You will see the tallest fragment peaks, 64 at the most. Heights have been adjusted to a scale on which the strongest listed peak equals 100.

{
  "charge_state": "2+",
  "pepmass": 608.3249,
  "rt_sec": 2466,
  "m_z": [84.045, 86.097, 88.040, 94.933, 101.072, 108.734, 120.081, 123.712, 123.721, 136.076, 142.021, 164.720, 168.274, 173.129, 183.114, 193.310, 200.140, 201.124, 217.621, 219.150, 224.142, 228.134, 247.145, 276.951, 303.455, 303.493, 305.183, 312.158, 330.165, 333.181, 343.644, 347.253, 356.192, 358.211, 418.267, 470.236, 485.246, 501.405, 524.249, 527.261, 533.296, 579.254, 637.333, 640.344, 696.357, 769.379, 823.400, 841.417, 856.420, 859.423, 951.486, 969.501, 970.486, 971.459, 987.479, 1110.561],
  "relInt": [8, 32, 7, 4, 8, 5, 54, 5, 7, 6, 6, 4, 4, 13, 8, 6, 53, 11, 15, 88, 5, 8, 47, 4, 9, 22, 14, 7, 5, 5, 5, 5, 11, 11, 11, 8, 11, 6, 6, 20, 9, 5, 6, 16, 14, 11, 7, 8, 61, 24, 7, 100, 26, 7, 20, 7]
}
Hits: {"FVLSELGHADK": 0.99}
Mods: none; Molecular formula: C55H86N14O17; Calculated monoisotopic mass: 1214.6295 Da; Precursor mass error: +4.7 ppm; Share of listed intensity explained: 57%; Cleavages seen: 7 of 10; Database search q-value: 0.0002
Interpreted peaks: 84.045 Imm-E-H2O, 86.097 Imm-L/I, 88.040 Imm-D, 120.081 Imm-F, 173.129 internal-LS-CO, 183.114 internal-LS-H2O, 201.124 internal-LS, 219.150 a2+, 247.145 b2+, 312.158 y6-NH3++, 330.165 internal-LSE, 333.181 y3+, 470.236 y4+, 527.261 y5+, 640.344 y6+, 769.379 y7+, 856.420 y8+, 951.486 y9-H2O+, 969.501 y9+

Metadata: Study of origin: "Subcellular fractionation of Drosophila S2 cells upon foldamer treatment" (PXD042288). The sample is from Drosophila melanogaster. Protease: trypsin. Recorded with HCD fragmentation (instrument: Q Exactive HF).